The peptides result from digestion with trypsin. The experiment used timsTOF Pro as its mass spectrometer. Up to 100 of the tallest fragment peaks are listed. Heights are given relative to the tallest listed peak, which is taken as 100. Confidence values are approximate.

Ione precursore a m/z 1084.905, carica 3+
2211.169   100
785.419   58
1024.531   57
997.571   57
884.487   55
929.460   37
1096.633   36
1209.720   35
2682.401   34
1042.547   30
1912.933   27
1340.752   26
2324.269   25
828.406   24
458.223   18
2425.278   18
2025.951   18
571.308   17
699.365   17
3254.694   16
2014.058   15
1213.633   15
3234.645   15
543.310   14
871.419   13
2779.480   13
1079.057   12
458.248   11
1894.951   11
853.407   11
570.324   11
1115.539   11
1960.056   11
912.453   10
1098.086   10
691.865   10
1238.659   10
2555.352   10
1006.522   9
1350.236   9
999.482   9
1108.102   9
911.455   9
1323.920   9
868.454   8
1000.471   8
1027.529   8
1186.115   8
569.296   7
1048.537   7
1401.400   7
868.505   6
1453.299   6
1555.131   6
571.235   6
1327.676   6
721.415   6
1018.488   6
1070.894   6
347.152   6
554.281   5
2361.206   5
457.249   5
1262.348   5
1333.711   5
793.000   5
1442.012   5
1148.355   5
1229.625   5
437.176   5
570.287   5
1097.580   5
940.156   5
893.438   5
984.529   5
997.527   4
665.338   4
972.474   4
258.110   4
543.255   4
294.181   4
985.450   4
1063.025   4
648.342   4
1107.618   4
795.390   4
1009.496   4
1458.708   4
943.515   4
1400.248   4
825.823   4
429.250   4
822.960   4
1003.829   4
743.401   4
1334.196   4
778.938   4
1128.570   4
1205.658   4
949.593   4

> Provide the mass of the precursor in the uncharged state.
3251.693 Da, calculated as (m/z − 1.00728) × 3.

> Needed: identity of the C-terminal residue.
Lysine, i.e. K.

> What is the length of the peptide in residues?
Length: 29 residues.

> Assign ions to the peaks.
- 294.18: y2
- 457.25: y3
- 570.32: y4
- 785.42: y6
- 884.49: y7
- 997.57: y8
- 1096.63: y9
- 1209.72: y10
- 1340.75: y11
- 721.42: y12^2
- 2211.17: y20
- 2324.27: y21
- 2425.28: y22
- 2682.40: y24
- 458.22: b4
- 571.31: b5
- 699.37: b6
- 828.41: b7
- 929.46: b8
- 1042.55: b9
- 1238.66: b11
- 1912.93: b18
- 1097.58: y20-NH3^2
- 554.28: b5-NH3
- 911.46: b8-H2O
- 1024.53: b9-H2O
- 1894.95: b18-H2O
- 2025.95: b19-H2O
- 543.31: a5
- 258.11: QE internal
- 912.45: b8-H2O M+1
- 1098.09: y20-NH3^2 M+1

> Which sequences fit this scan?
#1 TENLIQETLPVGSLDSNTMLVLVNTIYFK | 99%

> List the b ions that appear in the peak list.
b4, b5, b6, b7, b8, b9, b11 and b18.

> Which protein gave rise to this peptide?
Antithrombin-III (serpinc1, A0A8D0D527, Sander lucioperca), residues 209 to 237.